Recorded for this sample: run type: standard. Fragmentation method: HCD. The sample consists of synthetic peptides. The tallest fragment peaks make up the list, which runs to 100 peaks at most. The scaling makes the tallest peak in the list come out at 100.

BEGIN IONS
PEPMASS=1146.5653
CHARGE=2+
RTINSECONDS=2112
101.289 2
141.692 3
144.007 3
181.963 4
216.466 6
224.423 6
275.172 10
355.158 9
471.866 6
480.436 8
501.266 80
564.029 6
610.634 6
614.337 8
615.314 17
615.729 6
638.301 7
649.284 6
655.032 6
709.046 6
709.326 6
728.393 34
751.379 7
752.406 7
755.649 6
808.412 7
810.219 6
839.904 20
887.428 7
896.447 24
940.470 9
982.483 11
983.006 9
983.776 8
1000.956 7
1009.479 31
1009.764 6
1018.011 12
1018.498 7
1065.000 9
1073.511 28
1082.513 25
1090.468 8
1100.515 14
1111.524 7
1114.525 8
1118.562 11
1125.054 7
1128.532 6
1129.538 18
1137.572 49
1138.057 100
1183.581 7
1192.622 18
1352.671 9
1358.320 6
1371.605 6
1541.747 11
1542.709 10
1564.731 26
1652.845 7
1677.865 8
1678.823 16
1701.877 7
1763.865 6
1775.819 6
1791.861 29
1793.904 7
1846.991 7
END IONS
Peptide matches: {"AWATALHGLRDC[+57.0215]PDLNPEQK": "99%"}
Mods: carbamidomethylation on C12
Calculated mass: 2291.1117 Da
Matched intensity: 69%
Cleavages seen: 13 of 19
Observed mass: 2291.116 Da
Ions assigned: parent-NH3^2 at 1138.057, y4 at 501.266, parent-H2O^2 at 1137.572, y6 at 728.393, b18^2 at 1009.479, b16 at 1791.861, b19^2 at 1073.511, b14 at 1564.731, y9-H2O at 1082.513, b16^2 at 896.447, y14^2 at 839.904, b11 at 1192.622, y5 at 615.314, y14 at 1678.823, y9 at 1100.515, y18^2 at 1018.011, y13 at 1541.747, y17^2 at 982.483, y2 at 275.172, y8 at 940.470, b19-NH3^2 at 1065.000, b12 at 1352.671, b6 at 614.337, b8 at 808.412, b18-NH3^2 at 1000.956, b16-H2O^2 at 887.428, b7 at 751.379, a16 at 1763.865, y11 at 1371.605